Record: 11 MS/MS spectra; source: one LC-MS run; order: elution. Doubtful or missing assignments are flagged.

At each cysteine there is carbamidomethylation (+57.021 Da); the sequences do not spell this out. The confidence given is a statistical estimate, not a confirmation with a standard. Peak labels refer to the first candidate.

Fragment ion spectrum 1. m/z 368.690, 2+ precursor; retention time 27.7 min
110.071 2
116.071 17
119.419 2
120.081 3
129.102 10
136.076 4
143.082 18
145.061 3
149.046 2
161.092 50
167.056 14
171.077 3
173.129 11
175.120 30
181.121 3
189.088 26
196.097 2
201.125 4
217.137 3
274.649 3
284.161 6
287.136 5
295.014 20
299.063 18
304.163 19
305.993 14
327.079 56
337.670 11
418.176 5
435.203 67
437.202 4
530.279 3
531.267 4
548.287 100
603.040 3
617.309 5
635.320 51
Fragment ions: 175.120 [y1] | 304.163 [y2] | 435.203 [y3] | 548.287 [y4] | 274.649 [y4++] | 635.320 [y5] | 189.088 [b2] | 287.136 [y2-NH3] | 418.176 [y3-NH3] | 530.279 [y4-H2O] | 531.267 [y4-NH3] | 617.309 [y5-H2O] | 171.077 [b2-H2O] | 284.161 [b3-H2O] | 161.092 [a2] | 173.129 [internal SL-CO] | 201.125 [internal SL]
Putative peptide: TSLMER
Match probability: 90%
Alternatives: none close

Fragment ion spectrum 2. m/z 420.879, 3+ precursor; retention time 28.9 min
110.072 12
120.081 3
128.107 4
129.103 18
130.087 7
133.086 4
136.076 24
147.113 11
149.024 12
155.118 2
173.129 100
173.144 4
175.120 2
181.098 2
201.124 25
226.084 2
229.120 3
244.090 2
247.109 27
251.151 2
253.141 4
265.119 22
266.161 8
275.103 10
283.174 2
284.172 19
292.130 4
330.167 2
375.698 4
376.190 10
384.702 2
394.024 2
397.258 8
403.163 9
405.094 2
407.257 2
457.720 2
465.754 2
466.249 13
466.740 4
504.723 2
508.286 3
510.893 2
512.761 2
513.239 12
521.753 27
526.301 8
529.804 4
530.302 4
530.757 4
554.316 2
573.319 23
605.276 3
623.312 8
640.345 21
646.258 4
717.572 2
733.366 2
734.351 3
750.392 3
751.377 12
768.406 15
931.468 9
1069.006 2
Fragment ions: 147.113 [y1] | 284.172 [y2] | 397.258 [y3] | 526.301 [y4] | 640.345 [y5] | 768.406 [y6] | 384.702 [y6++] | 931.468 [y7] | 530.757 [y8++] | 201.124 [b2] | 330.167 [b3] | 129.103 [y1-H2O] | 130.087 [y1-NH3] | 266.161 [y2-H2O] | 508.286 [y4-H2O] | 623.312 [y5-NH3] | 750.392 [y6-H2O] | 751.377 [y6-NH3] | 375.698 [y6-H2O++] | 376.190 [y6-NH3++] | 457.720 [y7-NH3++] | 521.753 [y8-H2O++] | 173.129 [a2] | 229.120 [internal VQ(deam)] | 251.151 [internal LH] | 292.130 [internal YQ] | 110.072 [imm. H] | 136.076 [imm. Y]
Putative peptide: TVQ(deam)YQNELHK
Match probability: 99%
Alternatives: none close

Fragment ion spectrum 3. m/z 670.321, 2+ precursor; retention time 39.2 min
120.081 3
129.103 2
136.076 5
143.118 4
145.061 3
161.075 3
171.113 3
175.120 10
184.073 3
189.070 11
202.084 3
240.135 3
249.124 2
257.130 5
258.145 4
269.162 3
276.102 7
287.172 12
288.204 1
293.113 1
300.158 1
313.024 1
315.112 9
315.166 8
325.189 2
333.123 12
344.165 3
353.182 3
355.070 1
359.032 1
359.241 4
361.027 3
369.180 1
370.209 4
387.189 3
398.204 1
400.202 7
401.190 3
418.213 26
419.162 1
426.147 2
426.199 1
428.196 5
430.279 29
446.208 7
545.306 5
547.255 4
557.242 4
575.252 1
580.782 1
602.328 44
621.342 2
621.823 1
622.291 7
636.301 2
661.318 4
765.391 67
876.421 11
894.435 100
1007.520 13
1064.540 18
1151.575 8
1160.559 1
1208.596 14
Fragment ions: 175.120 [y1] | 288.204 [y2] | 359.241 [y3] | 430.279 [y4] | 545.306 [y5] | 602.328 [y6] | 765.391 [y7] | 894.435 [y8] | 1007.520 [y9] | 1064.540 [y10] | 1151.575 [y11] | 1208.596 [y12] | 189.070 [b2] | 276.102 [b3] | 333.123 [b4] | 446.208 [b5] | 575.252 [b6] | 876.421 [y8-H2O] | 315.112 [b4-H2O] | 428.196 [b5-H2O] | 557.242 [b6-H2O] | 161.075 [a2] | 418.213 [a5] | 547.255 [a6] | 661.318 [parent-H2O++] | 143.118 [internal GI-CO] | 145.061 [internal GS] | 171.113 [internal GI] | 184.073 [internal GSG-H2O] | 202.084 [internal GSG] | 240.135 [internal SGI-H2O] | 258.145 [internal SGI] | 293.113 [internal Q(deam)Y] | 300.158 [internal GIQ(deam)] | 315.166 [internal GSGI] | 387.189 [internal SGIQ(deam)] | 136.076 [imm. Y]
Putative peptide: MGSGIQ(deam)YGDAALR
Match probability: 99%
Alternatives: none close

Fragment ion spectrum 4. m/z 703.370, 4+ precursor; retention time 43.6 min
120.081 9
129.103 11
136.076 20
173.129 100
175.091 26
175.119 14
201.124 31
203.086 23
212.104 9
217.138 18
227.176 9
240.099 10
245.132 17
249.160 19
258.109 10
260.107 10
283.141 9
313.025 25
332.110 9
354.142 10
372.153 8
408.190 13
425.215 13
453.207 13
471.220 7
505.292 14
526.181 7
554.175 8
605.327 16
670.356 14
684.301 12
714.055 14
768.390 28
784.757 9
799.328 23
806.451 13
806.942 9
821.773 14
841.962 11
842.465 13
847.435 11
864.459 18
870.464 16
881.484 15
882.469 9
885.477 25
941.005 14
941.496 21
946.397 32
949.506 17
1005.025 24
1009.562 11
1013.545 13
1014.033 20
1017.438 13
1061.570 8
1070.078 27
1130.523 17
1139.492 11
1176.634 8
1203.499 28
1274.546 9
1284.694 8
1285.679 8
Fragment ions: 175.119 [y1] | 1284.694 [y10] | 841.962 [y14++] | 885.477 [y15++] | 949.506 [y16++] | 1013.545 [y17++] | 1070.078 [y18++] | 1176.634 [y20++] | 784.757 [y20+++] | 201.124 [b2] | 1005.025 [y17-NH3++] | 1061.570 [y18-NH3++] | 173.129 [a2] | 120.081 [imm. F] | 842.465 [y14++ 13C]
Putative peptide: TVEQ(deam)NVLQQSAAQKHQQTFLNQLR
Match probability: 65%
Alternatives: TVEQN(deam)VLQQSAAQKHQQTFLNQLR (confidence 20%); TVEQNVLQQSAAQKHQQTFLNQLR as its M+1 isotope (confidence 5%)

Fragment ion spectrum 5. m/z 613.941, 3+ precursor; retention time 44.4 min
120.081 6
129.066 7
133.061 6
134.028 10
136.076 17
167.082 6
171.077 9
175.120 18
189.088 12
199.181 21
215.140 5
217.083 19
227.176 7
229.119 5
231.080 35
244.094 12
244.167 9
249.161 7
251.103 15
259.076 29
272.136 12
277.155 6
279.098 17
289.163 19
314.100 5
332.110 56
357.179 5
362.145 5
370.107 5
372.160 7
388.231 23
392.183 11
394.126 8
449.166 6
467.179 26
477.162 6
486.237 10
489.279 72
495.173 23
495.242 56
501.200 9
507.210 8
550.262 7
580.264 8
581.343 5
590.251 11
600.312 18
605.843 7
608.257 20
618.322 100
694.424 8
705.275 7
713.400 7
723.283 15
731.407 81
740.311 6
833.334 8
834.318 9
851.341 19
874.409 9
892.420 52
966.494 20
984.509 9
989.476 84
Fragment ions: 175.120 [y1] | 289.163 [y2] | 388.231 [y3] | 489.279 [y4] | 618.322 [y5] | 731.407 [y6] | 217.083 [b2] | 332.110 [b3] | 495.173 [b4] | 608.257 [b5] | 723.283 [b6] | 272.136 [y2-NH3] | 600.312 [y5-H2O] | 713.400 [y6-H2O] | 874.409 [y7-NH3] | 486.237 [y8-NH3++] | 550.262 [y9-H2O++] | 314.100 [b3-H2O] | 477.162 [b4-H2O] | 590.251 [b5-H2O] | 705.275 [b6-H2O] | 834.318 [b7-H2O] | 189.088 [a2] | 467.179 [a4] | 580.264 [a5] | 229.119 [internal LD] | 249.161 [internal YL-CO] | 251.103 [internal DY-CO] | 277.155 [internal YL] | 279.098 [internal DY] | 392.183 [internal DYL] | 394.126 [internal DDY] | 507.210 [internal DDYL] | 136.076 [imm. Y]
Putative peptide: TDDYLDQ(deam)PCLETVNR
Match probability: 60%
Alternatives: TDDYLDQPCLETVNR as its M+1 isotope (confidence 35%)

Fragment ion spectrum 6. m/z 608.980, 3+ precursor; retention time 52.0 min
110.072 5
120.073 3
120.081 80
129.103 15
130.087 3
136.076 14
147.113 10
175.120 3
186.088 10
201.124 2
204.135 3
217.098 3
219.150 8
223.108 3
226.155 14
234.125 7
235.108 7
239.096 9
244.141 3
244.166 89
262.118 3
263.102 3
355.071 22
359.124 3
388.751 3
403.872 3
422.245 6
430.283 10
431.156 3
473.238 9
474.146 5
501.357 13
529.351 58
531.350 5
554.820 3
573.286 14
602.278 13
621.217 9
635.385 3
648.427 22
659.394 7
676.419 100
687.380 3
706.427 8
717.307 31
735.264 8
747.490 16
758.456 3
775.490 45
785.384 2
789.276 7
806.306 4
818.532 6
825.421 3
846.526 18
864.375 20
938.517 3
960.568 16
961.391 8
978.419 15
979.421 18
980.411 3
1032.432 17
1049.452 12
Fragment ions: 147.113 [y1] | 244.166 [y2] | 473.238 [y4] | 602.278 [y5] | 717.307 [y6] | 864.375 [y7] | 978.419 [y8] | 1049.452 [y9] | 554.820 [b9++] | 129.103 [y1-H2O] | 130.087 [y1-NH3] | 226.155 [y2-H2O] | 961.391 [y8-NH3] | 1032.432 [y9-NH3] | 659.394 [b5-H2O] | 758.456 [b6-H2O] | 474.146 [internal DEND] | 120.081 [imm. F] | 979.421 [y8 13C]
Putative peptide: (ac)-KFLVFVANFDENDPK
Match probability: 98%
Alternatives: none close

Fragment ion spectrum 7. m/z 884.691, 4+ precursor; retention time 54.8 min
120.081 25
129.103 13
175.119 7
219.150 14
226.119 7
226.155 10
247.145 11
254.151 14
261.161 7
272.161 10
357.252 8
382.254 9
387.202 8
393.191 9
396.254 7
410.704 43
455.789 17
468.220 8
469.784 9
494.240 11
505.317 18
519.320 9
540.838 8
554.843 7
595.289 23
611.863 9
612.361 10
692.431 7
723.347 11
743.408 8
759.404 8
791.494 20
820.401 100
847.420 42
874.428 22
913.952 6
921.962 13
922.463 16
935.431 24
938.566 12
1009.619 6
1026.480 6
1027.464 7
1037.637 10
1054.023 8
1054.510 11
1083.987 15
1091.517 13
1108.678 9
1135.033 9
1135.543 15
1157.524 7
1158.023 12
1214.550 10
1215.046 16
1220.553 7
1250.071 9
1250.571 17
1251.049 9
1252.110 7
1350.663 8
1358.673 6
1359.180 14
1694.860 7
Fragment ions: 175.119 [y1] | 393.191 [y3] | 494.240 [y4] | 595.289 [y5] | 723.347 [y6] | 820.401 [y7] | 410.704 [y7++] | 935.431 [y8] | 468.220 [y8++] | 1091.517 [y10] | 1220.553 [y11] | 847.420 [y15++] | 1026.480 [y18++] | 1083.987 [y19++] | 1157.524 [y20++] | 1214.550 [y21++] | 1250.071 [y22++] | 1694.860 [y29++] | 692.431 [b5] | 791.494 [b6] | 396.254 [b6++] | 938.566 [b7] | 469.784 [b7++] | 1037.637 [b8] | 519.320 [b8++] | 1108.678 [b9] | 554.843 [b9++] | 611.863 [b10++] | 921.962 [b15++] | 1358.673 [b23++] | 219.150 [internal VF-CO] | 226.119 [internal PQ] | 226.155 [internal PK] | 247.145 [internal VF] | 261.161 [internal FL] | 120.081 [imm. F] | 612.361 [b10++ 13C] | 922.463 [b15++ 13C] | 1158.023 [y20++ 13C] | 1215.046 [y21++ 13C] | 1250.571 [y22++ 13C] | 1359.180 [b23++ 13C]
Putative peptide: FRKFLVFVANFDENDPKTFEGVDPQTTSMR
Match probability: 99%
Alternatives: none close

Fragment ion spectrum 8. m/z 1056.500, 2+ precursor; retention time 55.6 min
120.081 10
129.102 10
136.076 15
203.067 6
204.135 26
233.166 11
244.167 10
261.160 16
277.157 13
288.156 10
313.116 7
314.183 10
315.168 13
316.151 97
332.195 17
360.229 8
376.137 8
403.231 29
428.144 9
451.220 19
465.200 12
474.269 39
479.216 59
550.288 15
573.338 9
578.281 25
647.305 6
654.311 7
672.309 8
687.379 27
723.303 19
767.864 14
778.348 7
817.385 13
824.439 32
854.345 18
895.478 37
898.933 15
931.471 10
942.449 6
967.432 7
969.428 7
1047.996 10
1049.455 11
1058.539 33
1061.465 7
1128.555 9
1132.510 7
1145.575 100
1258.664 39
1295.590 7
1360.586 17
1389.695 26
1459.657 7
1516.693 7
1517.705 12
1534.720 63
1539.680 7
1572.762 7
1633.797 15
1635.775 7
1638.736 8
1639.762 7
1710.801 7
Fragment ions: 204.135 [y2] | 332.195 [y3] | 403.231 [y4] | 474.269 [y5] | 573.338 [y6] | 1534.720 [y14] | 767.864 [y14++] | 1633.797 [y15] | 898.933 [y16++] | 203.067 [b2] | 316.151 [b3] | 479.216 [b4] | 578.281 [b5] | 1539.680 [b13] | 1638.736 [b14] | 129.102 [y1-H2O] | 314.183 [y3-H2O] | 315.168 [y3-NH3] | 1517.705 [y14-NH3] | 288.156 [a3] | 451.220 [a4] | 550.288 [a5] | 1047.996 [parent-NH3++] | 277.157 [internal IY] | 120.081 [imm. F] | 136.076 [imm. Y]
Putative peptide: SDIYVCMISFAHN(deam)VAAQGK
Match probability: 99%
Alternatives: none close

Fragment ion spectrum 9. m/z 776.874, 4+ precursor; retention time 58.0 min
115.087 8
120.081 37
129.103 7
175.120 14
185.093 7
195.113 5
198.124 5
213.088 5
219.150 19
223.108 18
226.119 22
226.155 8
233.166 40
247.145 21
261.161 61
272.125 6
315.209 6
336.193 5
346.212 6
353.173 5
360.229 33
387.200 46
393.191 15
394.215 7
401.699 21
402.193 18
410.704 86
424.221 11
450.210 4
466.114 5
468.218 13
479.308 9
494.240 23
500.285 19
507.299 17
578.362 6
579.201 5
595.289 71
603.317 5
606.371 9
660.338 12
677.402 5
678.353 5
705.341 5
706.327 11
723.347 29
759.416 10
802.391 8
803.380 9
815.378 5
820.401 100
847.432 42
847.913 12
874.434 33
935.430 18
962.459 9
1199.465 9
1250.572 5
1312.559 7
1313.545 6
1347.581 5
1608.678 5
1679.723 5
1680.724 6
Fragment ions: 175.120 [y1] | 393.191 [y3] | 494.240 [y4] | 595.289 [y5] | 723.347 [y6] | 820.401 [y7] | 410.704 [y7++] | 935.430 [y8] | 468.218 [y8++] | 261.161 [b2] | 360.229 [b3] | 507.299 [b4] | 606.371 [b5] | 677.402 [b6] | 705.341 [y6-H2O] | 706.327 [y6-NH3] | 353.173 [y6-H2O++] | 802.391 [y7-H2O] | 803.380 [y7-NH3] | 401.699 [y7-H2O++] | 402.193 [y7-NH3++] | 233.166 [a2] | 185.093 [internal DP-CO] | 198.124 [internal PQ-CO] | 213.088 [internal DP] | 219.150 [internal VF-CO] | 226.119 [internal PQ] | 226.155 [internal PK] | 247.145 [internal VF] | 272.125 [internal GVD] | 346.212 [internal VFV] | 603.317 [internal PKTFE] | 660.338 [internal PKTFEG] | 120.081 [imm. F]
Putative peptide: FLVFVANFDENDPKTFEGVDPQTTSMR
Match probability: 90%
Alternatives: none close

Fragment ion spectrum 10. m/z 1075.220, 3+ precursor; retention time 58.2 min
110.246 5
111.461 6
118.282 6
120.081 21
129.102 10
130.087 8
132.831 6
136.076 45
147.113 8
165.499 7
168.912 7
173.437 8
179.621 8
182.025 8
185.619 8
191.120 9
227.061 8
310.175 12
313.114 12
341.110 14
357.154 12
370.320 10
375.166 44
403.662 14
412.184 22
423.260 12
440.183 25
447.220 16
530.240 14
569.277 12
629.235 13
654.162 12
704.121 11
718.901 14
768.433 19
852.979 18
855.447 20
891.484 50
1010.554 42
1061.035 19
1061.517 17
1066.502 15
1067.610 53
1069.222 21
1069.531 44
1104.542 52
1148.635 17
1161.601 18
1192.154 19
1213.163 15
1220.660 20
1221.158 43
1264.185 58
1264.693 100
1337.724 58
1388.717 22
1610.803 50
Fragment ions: 147.113 [y1] | 447.220 [y4] | 852.979 [y15++] | 1010.554 [y18++] | 1148.635 [y20++] | 1192.154 [y21++] | 1220.660 [y22++] | 1264.185 [y23++] | 1337.724 [y24++] | 1388.717 [b25++] | 129.102 [y1-H2O] | 130.087 [y1-NH3] | 191.120 [a2] | 1069.222 [parent-NH3+++] | 120.081 [imm. F] | 136.076 [imm. Y] | 1221.158 [y22++ 13C] | 1264.693 [y23++ 13C]
Putative peptide: FADNTFSGSYITTIGVDFKIRTVEINGEK as its M+1 isotope
Match probability: 90%
Alternatives: none close

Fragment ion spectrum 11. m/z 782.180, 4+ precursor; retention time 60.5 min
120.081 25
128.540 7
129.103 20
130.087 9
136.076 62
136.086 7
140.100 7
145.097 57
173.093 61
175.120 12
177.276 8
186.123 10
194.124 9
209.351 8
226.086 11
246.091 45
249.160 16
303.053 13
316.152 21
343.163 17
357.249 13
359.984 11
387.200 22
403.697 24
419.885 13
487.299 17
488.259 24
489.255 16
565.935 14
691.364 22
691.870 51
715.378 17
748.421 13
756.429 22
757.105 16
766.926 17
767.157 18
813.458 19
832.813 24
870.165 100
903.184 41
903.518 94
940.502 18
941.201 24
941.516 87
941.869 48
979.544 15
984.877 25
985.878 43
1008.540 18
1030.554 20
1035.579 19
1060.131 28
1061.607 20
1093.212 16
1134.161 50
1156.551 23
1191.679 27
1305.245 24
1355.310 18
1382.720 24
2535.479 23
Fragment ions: 175.120 [y1] | 488.259 [y6] | 715.378 [y8] | 940.502 [y10] | 691.364 [y14++] | 1060.131 [y21++] | 870.165 [y25+++] | 903.184 [y26+++] | 941.201 [y27+++] | 984.877 [y28+++] | 1008.540 [y29+++] | 173.093 [b2] | 941.516 [b27+++] | 145.097 [a2] | 343.163 [internal NDL] | 120.081 [imm. F] | 691.870 [y14++ 13C] | 903.518 [y26+++ 13C]
Putative peptide: TAMNVNDLFLAIAKKLPKSEPQNLGGAAGR as its M+1 isotope
Match probability: 75%
Alternatives: TAMNVN(deam)DLFLAIAKKLPKSEPQNLGGAAGR (confidence 10%); TAMN(deam)VNDLFLAIAKKLPKSEPQNLGGAAGR (confidence 5%)

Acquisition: The biological source of the sample is Homo sapiens. Proteins were proteolysed with trypsin. MS/MS fragmentation: HCD.